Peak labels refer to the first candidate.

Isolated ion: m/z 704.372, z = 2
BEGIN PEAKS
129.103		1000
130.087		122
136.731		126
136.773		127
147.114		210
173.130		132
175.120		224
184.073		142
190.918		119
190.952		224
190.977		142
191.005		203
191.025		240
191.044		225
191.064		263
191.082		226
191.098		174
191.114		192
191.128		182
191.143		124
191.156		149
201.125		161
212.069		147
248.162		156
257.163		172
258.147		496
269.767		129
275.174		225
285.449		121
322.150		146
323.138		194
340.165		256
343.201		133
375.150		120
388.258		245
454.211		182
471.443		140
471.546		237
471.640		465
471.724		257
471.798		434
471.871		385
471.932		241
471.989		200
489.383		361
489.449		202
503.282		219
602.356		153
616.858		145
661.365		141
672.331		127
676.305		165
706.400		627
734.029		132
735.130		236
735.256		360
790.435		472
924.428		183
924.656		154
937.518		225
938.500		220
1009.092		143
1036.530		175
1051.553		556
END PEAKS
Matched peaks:
- 147.114: y1+ +K
- 275.174: y2+ +Q
- 388.258: y3+ +I
- 503.282: y4+ +D
- 602.356: y5+ +V
- 790.435: y7+ +ST
- 1051.553: y9+ +NF
- 129.103: y1-H2O+
- 130.087: y1-NH3+
- 257.163: y2-H2O+
- 258.147: y2-NH3+
- 343.201: y6-H2O++
- 212.069: b2-NH3+
- 340.165: b3-NH3+
- 454.211: b4-NH3+
Candidate sequences:
1) NNKNFSTVDIQK (confidence 99%)
Formula: C60H98N18O21 | Intensity explained: 31% | Backbone bonds with an ion: 7 of 11 | Taxon: Homo sapiens

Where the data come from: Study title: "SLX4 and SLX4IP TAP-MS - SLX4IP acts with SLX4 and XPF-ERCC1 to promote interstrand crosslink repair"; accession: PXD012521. The sample was taken from Homo sapiens. Conditions of this sample: strain: HEK293T; material: cells; treatment: mitomycin C; dose: 100 ng/ml; time: 24 h; extract: tandem affinity purification (streptavidin and S-protein beads). Protease: trypsin. Fragmentation was carried out by HCD, with Q Exactive as the instrument.